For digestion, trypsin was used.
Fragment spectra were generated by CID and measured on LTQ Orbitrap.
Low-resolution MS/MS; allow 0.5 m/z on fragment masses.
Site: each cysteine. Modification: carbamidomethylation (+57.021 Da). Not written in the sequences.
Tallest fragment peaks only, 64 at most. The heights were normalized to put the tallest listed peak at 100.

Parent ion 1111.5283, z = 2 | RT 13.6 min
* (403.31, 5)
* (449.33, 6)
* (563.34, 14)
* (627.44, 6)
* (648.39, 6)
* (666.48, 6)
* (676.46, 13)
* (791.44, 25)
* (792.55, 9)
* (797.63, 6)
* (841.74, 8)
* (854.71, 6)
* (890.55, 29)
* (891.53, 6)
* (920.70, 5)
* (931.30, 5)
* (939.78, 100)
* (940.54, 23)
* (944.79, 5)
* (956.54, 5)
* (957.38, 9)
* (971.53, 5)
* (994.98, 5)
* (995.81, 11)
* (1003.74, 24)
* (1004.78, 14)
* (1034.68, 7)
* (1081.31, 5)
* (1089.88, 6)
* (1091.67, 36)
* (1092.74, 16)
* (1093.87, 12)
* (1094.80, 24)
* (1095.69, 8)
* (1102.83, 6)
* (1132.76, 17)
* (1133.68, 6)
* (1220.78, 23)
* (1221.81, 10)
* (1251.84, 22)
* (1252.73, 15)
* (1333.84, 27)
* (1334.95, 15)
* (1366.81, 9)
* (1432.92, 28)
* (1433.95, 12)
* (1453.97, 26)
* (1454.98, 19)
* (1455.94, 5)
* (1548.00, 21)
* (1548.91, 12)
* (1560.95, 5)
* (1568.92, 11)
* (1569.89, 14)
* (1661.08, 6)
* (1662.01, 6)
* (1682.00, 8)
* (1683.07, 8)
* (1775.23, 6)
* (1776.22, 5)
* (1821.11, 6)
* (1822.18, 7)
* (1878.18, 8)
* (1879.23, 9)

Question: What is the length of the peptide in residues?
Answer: Its length is 19 residues.

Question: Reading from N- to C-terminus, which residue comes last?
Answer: That is arginine (R).

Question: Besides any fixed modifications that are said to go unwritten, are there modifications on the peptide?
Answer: No reportable modification.

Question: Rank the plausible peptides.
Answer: NTEPVLDSDGSYFMYSKLR (prob. 0.99)

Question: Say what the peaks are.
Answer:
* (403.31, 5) n/a
* (449.33, 6) n/a
* (563.34, 14) n/a
* (627.44, 6) n/a
* (648.39, 6) y5-H2O
* (666.48, 6) y5
* (676.46, 13) n/a
* (791.44, 25) n/a
* (792.55, 9) n/a
* (797.63, 6) y6
* (841.74, 8) y14 2+
* (854.71, 6) n/a
* (890.55, 29) n/a
* (891.53, 6) n/a
* (920.70, 5) n/a
* (931.30, 5) n/a
* (939.78, 100) y16 2+
* (940.54, 23) n/a
* (944.79, 5) n/a
* (956.54, 5) n/a
* (957.38, 9) n/a
* (971.53, 5) b9
* (994.98, 5) y17-H2O 2+
* (995.81, 11) n/a
* (1003.74, 24) n/a
* (1004.78, 14) n/a
* (1034.68, 7) n/a
* (1081.31, 5) n/a
* (1089.88, 6) n/a
* (1091.67, 36) n/a
* (1092.74, 16) n/a
* (1093.87, 12) n/a
* (1094.80, 24) n/a
* (1095.69, 8) n/a
* (1102.83, 6) n/a
* (1132.76, 17) n/a
* (1133.68, 6) n/a
* (1220.78, 23) n/a
* (1221.81, 10) n/a
* (1251.84, 22) y10
* (1252.73, 15) y10 isotope
* (1333.84, 27) n/a
* (1334.95, 15) n/a
* (1366.81, 9) y11
* (1432.92, 28) n/a
* (1433.95, 12) n/a
* (1453.97, 26) y12
* (1454.98, 19) y12 isotope
* (1455.94, 5) n/a
* (1548.00, 21) n/a
* (1548.91, 12) n/a
* (1560.95, 5) n/a
* (1568.92, 11) y13
* (1569.89, 14) n/a
* (1661.08, 6) n/a
* (1662.01, 6) n/a
* (1682.00, 8) n/a
* (1683.07, 8) n/a
* (1775.23, 6) n/a
* (1776.22, 5) n/a
* (1821.11, 6) n/a
* (1822.18, 7) n/a
* (1878.18, 8) n/a
* (1879.23, 9) n/a

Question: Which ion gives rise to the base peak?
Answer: Ion y16 2+ is the peak at m/z 939.78: the last 16 residues (PVLDSDGSYFMYSKLR), charge 2+.

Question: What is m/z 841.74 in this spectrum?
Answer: The signal at m/z 841.74 is annotated y14 2+: the last 14 residues (LDSDGSYFMYSKLR), charge 2+.

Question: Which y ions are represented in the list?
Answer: y5, y6, y10, y11, y12, y13, y14 and y16.

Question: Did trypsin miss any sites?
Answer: 1, namely after K17.